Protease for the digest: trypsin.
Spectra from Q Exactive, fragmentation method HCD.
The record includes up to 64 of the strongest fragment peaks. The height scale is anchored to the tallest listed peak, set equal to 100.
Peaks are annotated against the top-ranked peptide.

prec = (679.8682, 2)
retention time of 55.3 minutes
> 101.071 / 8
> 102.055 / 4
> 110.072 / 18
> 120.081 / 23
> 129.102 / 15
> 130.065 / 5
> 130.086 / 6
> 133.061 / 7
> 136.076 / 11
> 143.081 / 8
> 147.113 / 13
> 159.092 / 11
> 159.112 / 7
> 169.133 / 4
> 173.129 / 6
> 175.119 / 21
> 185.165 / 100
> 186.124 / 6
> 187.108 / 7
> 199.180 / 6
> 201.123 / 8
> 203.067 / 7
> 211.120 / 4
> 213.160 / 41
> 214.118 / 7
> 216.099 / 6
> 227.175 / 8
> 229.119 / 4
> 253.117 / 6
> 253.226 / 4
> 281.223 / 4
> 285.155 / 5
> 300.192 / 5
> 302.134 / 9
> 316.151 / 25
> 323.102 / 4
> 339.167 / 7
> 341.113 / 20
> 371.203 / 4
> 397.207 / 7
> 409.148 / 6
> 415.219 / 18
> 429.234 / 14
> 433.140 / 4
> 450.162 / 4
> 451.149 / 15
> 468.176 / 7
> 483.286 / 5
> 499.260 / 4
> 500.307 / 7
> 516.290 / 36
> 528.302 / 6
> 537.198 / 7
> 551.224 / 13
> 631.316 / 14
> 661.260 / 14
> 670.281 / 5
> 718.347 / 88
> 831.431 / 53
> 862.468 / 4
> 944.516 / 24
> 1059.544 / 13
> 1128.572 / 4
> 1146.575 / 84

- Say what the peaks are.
  175.119 (y1+); 516.290 (y4+); 631.316 (y5+); 718.347 (y6+); 831.431 (y7+); 944.516 (y8+); 1059.544 (y9+); 1146.575 (y10+); 213.160 (b2+); 300.192 (b3+); 415.219 (b4+); 528.302 (b5+); 371.203 (y3-NH3+); 499.260 (y4-NH3+); 1128.572 (y10-H2O+); 397.207 (b4-H2O+); 185.165 (a2+); 500.307 (a5+); 159.112 (internal VS-CO); 173.129 (internal IS-CO); 186.124 (internal NV-CO); 187.108 (internal VS); 199.180 (internal LI-CO); 201.123 (internal IS); 203.067 (internal SD); 214.118 (internal NV); 227.175 (internal LI); 229.119 (internal DL); 302.134 (internal VSD); 316.151 (internal SDL); 429.234 (internal SDLI); 101.071 (Q immonium)

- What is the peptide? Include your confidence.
  1) LVSDLISDQNVR: very high